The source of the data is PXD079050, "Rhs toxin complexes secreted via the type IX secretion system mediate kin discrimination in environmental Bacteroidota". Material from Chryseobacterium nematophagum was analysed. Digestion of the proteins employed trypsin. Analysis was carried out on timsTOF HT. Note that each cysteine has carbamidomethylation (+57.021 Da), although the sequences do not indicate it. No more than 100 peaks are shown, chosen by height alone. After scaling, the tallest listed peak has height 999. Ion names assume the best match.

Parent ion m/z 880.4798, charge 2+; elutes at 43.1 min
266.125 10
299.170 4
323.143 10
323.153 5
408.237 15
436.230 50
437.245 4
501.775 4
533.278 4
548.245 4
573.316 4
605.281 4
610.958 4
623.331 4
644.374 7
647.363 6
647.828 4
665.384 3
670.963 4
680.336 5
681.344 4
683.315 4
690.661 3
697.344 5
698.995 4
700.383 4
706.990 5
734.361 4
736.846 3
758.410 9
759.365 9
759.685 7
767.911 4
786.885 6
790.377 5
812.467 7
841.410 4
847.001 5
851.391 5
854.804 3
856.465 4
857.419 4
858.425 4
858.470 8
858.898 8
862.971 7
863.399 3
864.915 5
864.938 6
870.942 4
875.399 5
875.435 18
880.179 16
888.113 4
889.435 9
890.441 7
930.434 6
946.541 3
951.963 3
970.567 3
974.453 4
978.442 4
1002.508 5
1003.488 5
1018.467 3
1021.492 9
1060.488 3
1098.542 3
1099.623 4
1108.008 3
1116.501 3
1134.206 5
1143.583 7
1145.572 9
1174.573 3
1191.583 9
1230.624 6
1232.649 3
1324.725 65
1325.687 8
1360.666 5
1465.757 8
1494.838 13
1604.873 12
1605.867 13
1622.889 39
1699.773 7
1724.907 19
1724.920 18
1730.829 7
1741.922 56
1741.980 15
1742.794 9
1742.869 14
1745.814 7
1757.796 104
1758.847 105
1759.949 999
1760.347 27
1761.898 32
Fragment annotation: 266.125 [b2], 323.143 [b3], 408.237 [a4], 436.230 [b4], 501.775 [b9²⁺], 533.278 [b5], 644.374 [y5], 680.336 [b12²⁺], 758.410 [y6], 790.377 [b7], 889.435 [b8], 890.441 [b8 isotope], 970.567 [y8], 1099.623 [y9], 1324.725 [y11], 1494.838 [y13], 1604.873 [y14-H2O], 1605.867 [y14-NH3], 1622.889 [y14], 1759.949 [precursor]
Shortlist:
  HQGLPQEVLNENLLR, 0.60
Precursor neutral mass: 1758.945 Da